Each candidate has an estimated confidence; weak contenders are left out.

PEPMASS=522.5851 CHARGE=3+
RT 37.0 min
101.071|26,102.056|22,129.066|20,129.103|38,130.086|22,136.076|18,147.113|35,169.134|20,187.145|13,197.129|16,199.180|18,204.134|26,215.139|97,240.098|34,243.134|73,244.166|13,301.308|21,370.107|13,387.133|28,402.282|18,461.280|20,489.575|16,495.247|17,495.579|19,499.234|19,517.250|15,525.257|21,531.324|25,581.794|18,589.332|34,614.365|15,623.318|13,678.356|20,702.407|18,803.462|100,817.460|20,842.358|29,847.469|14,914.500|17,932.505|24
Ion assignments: 101.071 -> a1, 102.056 -> imm(E), 129.103 -> y1-H2O, 130.086 -> y1-NH3, 147.113 -> y1, 240.098 -> b2-NH3, 387.133 -> b3-NH3, 402.282 -> y3, 499.234 -> b4-H2O, 517.250 -> b4, 525.257 -> y8²⁺, 531.324 -> y4, 581.794 -> y9²⁺, 614.365 -> y5-CH4SO, 678.356 -> y5
Top hit: QQM[Oxidation]LENQM[Oxidation]EVRK
Estimated confidence: very high
Chemical formula: C62H108N20O23S2 | Monoisotopic mass: 1564.7338 Da | Cleavages seen: 6 of 11 | Protein: Spectrin beta chain, non-erythrocytic 1 (Sptbn1, Q62261) | Position in protein: 1422-1433

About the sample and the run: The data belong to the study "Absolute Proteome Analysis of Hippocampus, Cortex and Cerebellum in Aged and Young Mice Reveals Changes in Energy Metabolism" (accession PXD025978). In terms of species, the sample is from Mus musculus. Recorded for this sample: strain: C57BL/10J; extract: SDS lysate, MED FASP LysC and trypsin digest. Proteins were digested with trypsin. Fragment spectra were generated by HCD and measured on Q Exactive HF.